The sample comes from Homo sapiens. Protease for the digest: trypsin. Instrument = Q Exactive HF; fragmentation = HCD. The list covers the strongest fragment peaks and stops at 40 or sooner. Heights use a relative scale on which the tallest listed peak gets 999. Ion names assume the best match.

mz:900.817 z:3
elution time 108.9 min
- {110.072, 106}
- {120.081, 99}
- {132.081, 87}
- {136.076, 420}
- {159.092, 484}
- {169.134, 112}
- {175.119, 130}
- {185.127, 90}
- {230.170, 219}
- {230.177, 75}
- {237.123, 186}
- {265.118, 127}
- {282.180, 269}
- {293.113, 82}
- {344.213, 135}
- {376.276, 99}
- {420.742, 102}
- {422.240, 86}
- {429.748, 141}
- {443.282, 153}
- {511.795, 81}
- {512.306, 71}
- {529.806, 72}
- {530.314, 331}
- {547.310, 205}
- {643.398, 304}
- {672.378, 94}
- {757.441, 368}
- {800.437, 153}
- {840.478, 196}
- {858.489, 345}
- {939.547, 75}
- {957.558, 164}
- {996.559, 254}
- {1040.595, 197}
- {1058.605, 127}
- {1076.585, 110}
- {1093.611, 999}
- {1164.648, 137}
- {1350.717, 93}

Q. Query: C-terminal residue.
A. Arginine (R).

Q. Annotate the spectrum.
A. 175.119 is y1 +R; 672.378 is y6; 800.437 is y7 +Q; 996.559 is y9 +PV; 1093.611 is y10 +P; 547.310 is y10 2+; 1164.648 is y11 +A; 344.213 is b1 +[TMT6plex]-N; 443.282 is b2 +V; 530.314 is b3 +S; 643.398 is b4 +I; 757.441 is b5 +N; 858.489 is b6 +T; 957.558 is b7 +V; 1058.605 is b8 +T; 1350.717 is b10 +YE; 1076.585 is y10-NH3; 512.306 is b3-H2O; 840.478 is b6-H2O; 939.547 is b7-H2O; 1040.595 is b8-H2O; 185.127 is int(AL); 237.123 is int(TY-CO); 265.118 is int(TY); 293.113 is int(YE); 422.240 is int(PPVQ); 136.076 is Imm-Y; 159.092 is Imm-W; 230.170 is intact tag

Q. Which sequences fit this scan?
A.
  [TMT6plex]-NVSINTVTYEWAPPVQNQALAR (99%)

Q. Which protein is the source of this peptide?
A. Testin (TES, Q9UGI8), residues 103 to 124.

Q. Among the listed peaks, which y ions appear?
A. y1, y6, y7, y9, y10 and y11.

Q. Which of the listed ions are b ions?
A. b1, b2, b3, b4, b5, b6, b7, b8 and b10.